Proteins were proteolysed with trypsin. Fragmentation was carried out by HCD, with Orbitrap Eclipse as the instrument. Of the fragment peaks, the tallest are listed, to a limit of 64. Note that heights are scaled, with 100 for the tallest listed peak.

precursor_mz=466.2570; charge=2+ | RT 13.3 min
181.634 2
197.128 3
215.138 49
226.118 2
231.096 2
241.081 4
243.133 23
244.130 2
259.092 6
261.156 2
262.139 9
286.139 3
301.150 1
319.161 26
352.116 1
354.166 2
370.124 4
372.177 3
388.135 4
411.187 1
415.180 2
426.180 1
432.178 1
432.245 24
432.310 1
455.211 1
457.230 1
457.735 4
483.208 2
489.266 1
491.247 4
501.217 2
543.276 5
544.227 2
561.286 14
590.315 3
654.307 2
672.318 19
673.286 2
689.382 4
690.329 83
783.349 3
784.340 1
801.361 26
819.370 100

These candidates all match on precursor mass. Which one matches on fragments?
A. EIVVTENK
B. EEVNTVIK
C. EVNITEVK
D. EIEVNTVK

A.

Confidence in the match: probable, 95%
Peak labels:
* 215.138 = a2
* 243.133 = b2
* 244.130 = y2-NH3
* 261.156 = y2
* 491.247 = y4
* 590.315 = y5
* 689.382 = y6